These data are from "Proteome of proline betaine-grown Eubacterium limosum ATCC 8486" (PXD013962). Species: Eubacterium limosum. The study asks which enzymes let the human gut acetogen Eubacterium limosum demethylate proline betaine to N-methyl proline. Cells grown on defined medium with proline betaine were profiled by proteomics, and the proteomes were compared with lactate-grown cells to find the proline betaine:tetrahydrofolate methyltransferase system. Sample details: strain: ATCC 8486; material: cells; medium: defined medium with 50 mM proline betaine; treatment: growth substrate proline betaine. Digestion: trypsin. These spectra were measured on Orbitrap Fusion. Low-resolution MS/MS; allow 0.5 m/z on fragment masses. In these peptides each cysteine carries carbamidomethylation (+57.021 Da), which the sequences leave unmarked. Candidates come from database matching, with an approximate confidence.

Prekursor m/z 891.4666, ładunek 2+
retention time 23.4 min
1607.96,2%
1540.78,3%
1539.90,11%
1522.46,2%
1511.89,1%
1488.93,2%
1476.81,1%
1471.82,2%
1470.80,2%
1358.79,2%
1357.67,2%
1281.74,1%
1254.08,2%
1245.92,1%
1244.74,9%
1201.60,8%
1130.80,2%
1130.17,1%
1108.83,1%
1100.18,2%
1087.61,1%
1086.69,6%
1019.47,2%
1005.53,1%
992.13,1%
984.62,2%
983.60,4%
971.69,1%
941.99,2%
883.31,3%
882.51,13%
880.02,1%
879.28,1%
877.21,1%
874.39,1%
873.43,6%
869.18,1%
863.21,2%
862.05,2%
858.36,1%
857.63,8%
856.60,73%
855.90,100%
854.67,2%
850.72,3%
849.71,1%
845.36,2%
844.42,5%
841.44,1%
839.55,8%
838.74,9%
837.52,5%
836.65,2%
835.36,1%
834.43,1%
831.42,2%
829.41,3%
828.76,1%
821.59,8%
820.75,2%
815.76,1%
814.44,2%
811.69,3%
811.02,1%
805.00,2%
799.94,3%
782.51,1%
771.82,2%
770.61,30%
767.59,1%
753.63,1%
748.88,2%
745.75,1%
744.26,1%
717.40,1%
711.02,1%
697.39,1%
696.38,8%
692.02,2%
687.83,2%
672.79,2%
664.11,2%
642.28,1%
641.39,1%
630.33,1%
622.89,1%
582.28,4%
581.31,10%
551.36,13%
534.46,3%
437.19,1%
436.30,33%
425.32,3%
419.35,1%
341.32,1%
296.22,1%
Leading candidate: NKPVVNFTADDGVIHR (confident)
Mods: none; Formula: C78H124N24O24; Calculated monoisotopic mass: 1780.9220 Da; Precursor mass error: -1.9 ppm; Intensity explained: 27%; Cleavages seen: 10 of 15; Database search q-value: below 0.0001; Neutral mass: 1780.919 Da; Order taken from the database: N1-K2, P3-V5, N6-F7, G12-V13
Fragment matches:
ion	m/z
y3	425.32
y5	581.31
y5 iso1	582.28
y6	696.38
y6 iso1	697.39
y14^2	770.61
y7	811.69
y8	882.51
y8 iso1	883.31
y9	983.60
y9 iso1	984.62
b10	1086.69
b10 iso1	1087.61
b11	1201.60
y11	1244.74
y11 iso1	1245.92
b13	1357.67
b13 iso1	1358.79
b14	1470.80
b14 iso1	1471.82
y14	1539.90
y14 iso1	1540.78
b15	1607.96